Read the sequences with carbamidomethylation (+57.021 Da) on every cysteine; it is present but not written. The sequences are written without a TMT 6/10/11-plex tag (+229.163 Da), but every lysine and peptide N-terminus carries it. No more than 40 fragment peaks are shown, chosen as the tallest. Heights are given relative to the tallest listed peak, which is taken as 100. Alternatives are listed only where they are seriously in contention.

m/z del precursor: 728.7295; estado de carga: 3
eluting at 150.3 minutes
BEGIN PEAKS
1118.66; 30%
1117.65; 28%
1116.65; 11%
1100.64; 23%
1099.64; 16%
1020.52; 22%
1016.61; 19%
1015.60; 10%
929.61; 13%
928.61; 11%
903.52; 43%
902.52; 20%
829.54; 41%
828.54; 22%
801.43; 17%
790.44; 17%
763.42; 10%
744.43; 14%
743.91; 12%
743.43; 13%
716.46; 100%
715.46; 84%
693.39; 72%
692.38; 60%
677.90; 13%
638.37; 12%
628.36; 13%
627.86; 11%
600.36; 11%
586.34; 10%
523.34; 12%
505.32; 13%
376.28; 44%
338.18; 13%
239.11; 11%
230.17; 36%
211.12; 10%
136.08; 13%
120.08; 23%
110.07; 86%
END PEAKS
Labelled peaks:
ion	m/z
y1+	376.28
y3+	638.37
y4+	801.43
b3+	600.36
b4+	763.42
b6+	1020.52
b9++	692.38
imm H	110.07
imm F	120.08
imm Y	136.08
cleaved tag	230.17
Ranked matches:
#1 EQLYQEIIHYFDK (prob. 99%)
Error: -0.1 ppm
Share of listed intensity explained: 32%
Protein: Dedicator of cytokinesis 1 (DOCK1, A0ABI7X6X3)
Species: Felis catus
Probably mixed in: FSLDPLITHVLPLEK (3+, m/z 727.44): y2+ 505.32, y4+ 715.46, y5+ 828.54, b6+ 902.52, b7+ 1015.60, b8+ 1116.65

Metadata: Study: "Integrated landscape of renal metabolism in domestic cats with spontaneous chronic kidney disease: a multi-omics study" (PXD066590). The sample analysed here came from Felis catus. Conditions of this sample: material: kidney medulla. Proteolysis: trypsin. The mass spectrometer was Orbitrap Fusion Lumos.